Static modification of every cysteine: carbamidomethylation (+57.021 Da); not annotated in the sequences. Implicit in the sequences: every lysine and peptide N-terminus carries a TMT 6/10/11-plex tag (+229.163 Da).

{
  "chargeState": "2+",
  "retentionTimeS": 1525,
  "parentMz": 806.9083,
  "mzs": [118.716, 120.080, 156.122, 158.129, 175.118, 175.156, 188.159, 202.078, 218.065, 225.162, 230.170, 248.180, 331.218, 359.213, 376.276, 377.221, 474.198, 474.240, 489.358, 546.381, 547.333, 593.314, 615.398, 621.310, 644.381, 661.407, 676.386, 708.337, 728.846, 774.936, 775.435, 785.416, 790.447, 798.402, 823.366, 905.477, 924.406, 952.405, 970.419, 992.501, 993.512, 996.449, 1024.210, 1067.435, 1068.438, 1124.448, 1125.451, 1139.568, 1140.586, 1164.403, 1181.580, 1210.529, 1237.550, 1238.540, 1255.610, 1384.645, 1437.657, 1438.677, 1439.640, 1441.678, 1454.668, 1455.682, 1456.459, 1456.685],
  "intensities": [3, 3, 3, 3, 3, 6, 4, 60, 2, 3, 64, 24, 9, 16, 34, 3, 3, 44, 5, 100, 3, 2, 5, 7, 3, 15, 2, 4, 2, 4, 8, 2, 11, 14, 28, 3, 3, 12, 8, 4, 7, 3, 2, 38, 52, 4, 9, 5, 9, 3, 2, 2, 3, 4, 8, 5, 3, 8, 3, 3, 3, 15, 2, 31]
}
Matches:
* EDFSDEDGIK [99%]
Elemental formula: C64[13C]8H111N13[15N]2O26
Precursor mass error: -0.8 ppm
Observed mass: 1611.802 Da
Order taken from the database: none
Annotation: immonium F = 120.08; intact tag = 230.17; a1 = 331.22; b1 = 359.21; y1 = 376.28; b2 = 474.24; y2 = 489.36; y3 = 546.38; a3 = 593.31; b3 = 621.31; y4-NH3 = 644.38; y4 = 661.41; b4 = 708.34; y5 = 790.45; precursor-NH3 2+ = 798.40; b5 = 823.37; y6 = 905.48; b6 = 952.41; y7 = 992.50; b7 = 1067.44; b8 = 1124.45; y8 = 1139.57; b9 = 1237.55

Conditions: The sample was obtained from Chryseobacterium sp. P567. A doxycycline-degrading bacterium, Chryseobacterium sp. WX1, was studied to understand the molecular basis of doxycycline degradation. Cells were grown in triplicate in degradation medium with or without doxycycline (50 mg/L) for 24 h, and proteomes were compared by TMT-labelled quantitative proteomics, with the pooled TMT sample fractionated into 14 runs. Conditions of this sample: strain: WX1; material: cells; time: 24 h; medium: doxycycline degradation medium. Digestion of the proteins employed trypsin. Spectra were recorded on Orbitrap Exploris 480 using HCD fragmentation.